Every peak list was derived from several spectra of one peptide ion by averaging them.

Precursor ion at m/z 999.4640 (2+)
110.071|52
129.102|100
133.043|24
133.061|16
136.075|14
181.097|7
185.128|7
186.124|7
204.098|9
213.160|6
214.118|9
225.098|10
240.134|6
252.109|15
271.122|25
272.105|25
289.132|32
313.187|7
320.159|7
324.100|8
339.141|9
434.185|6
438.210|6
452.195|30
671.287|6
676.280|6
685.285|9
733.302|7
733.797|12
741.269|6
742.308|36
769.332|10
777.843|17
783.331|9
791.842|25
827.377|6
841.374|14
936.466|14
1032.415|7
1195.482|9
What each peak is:
110.071  H immonium
133.043  a1
133.061  y1
136.075  Y immonium
185.128  internal LA
186.124  internal NV-CO
204.098  y2
213.160  internal VL
214.118  internal NV
225.098  internal SH
252.109  internal HN
271.122  b2-H2O
272.105  b2-NH3
289.132  b2
313.187  internal NVV
324.100  internal YC[Carbamidomethyl]
339.141  internal SHN
434.185  b3-H2O
438.210  internal SHNV
452.195  b3
676.280  b10-H2O(2+)
685.285  b10(2+)
733.302  b11-H2O(2+)
733.797  b11-NH3(2+)
741.269  b5
742.308  b11(2+)
783.331  b12-NH3(2+)
791.842  b12(2+)
841.374  b13(2+)
Best match: C[Carbamidomethyl]KYC[Carbamidomethyl]EKEFSHNVVLAN (prob. 99%)
PTMs: carbamidomethylation on C1 and carbamidomethylation on C4; Chemical formula: C86H132N24O27S2; Protein match: Aspartate carbamoyltransferase regulatory chain (pyrI, P0A7F3); Protein's organism: Escherichia coli

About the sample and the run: The sample comes from Escherichia coli. Fragmentation method: HCD.